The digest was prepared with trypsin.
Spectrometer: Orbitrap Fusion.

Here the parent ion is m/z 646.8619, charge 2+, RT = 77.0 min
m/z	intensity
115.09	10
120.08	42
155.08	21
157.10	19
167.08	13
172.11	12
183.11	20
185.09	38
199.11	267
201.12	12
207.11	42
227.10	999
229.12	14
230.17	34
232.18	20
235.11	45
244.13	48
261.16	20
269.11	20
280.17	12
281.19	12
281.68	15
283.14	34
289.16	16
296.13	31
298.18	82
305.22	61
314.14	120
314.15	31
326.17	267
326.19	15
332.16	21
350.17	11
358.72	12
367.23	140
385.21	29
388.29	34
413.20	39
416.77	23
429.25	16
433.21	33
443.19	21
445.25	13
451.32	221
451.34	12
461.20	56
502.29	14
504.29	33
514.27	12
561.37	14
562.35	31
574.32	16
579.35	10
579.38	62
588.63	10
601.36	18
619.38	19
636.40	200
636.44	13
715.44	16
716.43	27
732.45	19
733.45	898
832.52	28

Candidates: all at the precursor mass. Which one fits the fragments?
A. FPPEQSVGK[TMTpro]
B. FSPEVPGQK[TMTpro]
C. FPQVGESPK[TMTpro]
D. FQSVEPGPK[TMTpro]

Answer B: FSPEVPGQK[TMTpro].

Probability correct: 99%
Annotation:
  120.08 immonium F
  155.08 PG internal
  157.10 SP-CO internal
  167.08 SP-H2O internal
  185.09 SP internal
  199.11 PE-CO internal
  201.12 EV-CO internal
  207.11 a2
  227.10 PE internal
  229.12 EV internal
  235.11 b2
  283.14 PGQ internal
  296.13 SPE-H2O internal
  305.22 cleaved tag
  314.14 SPE internal
  314.15 b3-H2O
  326.17 PEV internal
  332.16 b3
  358.72 y4-NH3++
  367.23 y4++
  413.20 SPEV internal
  416.77 y5++
  433.21 a4
  443.19 b4-H2O
  451.32 y1
  461.20 b4
  561.37 y2-H2O
  562.35 y2-NH3
  579.38 y2
  619.38 y3-NH3
  636.40 y3
  716.43 y4-NH3
  733.45 y4
  832.52 y5